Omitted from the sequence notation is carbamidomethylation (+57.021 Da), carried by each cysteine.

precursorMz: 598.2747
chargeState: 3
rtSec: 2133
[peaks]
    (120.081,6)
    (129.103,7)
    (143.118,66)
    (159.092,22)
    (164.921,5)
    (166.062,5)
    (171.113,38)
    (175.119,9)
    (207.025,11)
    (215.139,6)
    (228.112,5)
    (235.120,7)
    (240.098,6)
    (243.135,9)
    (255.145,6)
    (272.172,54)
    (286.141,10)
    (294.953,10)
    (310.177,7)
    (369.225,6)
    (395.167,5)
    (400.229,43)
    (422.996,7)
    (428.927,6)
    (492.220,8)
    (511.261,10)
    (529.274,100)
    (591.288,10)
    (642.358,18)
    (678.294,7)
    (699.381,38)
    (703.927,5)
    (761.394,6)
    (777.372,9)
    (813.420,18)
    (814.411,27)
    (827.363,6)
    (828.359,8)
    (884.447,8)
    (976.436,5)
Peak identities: 175.119 [y1], 272.172 [y2], 400.229 [y3], 529.274 [y4], 642.358 [y5], 699.381 [y6], 813.420 [y7], 255.145 [y2-NH3], 511.261 [y4-H2O], 143.118 [int. GL-CO], 171.113 [int. GL], 215.139 [int. LE-CO], 235.120 [int. PH], 243.135 [int. LE], 395.167 [int. HEQ], 492.220 [int. PHEQ], 591.288 [int. PHEQV], 159.092 [imm W]
Leading candidate: (+43.01)-WPHEQVCNGLEQPR, fairly confident, 90%
Modified residues: carbamylation on the N-terminus | Chemical formula: C76H113N25O24S | Precursor mass error: -4.9 ppm | Cleavages seen: 7 of 13 | Source protein: Amyloid-beta A4 precursor protein-binding family A member 2 (APBA2, Q99767) | Protein positions: 313-326

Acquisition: The sample under study is from Homo sapiens. The sample was digested using trypsin. Dissociation method: HCD.